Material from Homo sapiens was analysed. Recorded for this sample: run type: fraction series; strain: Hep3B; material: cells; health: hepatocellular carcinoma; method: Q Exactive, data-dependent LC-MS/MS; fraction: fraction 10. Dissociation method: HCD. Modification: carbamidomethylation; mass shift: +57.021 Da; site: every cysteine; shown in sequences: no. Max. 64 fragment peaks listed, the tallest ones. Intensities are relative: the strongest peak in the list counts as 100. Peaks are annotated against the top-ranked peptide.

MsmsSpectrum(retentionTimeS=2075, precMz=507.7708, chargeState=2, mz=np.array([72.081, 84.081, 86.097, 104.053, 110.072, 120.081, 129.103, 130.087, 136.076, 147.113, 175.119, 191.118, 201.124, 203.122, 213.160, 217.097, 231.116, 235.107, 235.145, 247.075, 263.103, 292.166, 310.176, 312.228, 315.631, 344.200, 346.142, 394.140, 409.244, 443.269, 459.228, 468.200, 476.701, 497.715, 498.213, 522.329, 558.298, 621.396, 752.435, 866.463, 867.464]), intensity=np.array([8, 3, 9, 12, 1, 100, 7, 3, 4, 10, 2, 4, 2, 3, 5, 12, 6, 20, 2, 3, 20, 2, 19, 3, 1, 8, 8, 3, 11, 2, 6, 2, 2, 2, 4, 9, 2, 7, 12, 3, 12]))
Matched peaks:
- 72.081: imm(V)
- 84.081: imm(K-17)
- 86.097: imm(L/I)
- 104.053: imm(M)
- 120.081: imm(F)
- 129.103: y1-18
- 130.087: y1-17
- 136.076: imm(Y)
- 147.113: y1
- 203.122: int(MV-28)
- 213.160: int(VI)
- 231.116: int(MV)
- 235.107: a2
- 247.075: int(DM)
- 263.103: b2
- 292.166: y2-18
- 310.176: y2
- 312.228: int(VIV)
- 344.200: int(MVI)
- 346.142: int(DMV)
- 394.140: b3
- 409.244: y3
- 443.269: int(MVIV)
- 459.228: int(DMVI)
- 522.329: y4
- 621.396: y5
- 752.435: y6
- 867.464: y7
Ranked matches:
- FDMVIVYK [0.99]
Modifications: none
Mass error: +1.4 ppm
Bond coverage: 7 of 7
Source protein: FACT complex subunit SPT16 (SUPT16H, Q9Y5B9)
Residues: 855-862
Taxon: Homo sapiens
Precursor neutral mass: 1013.527 Da
Order not fixed by the main ion series: none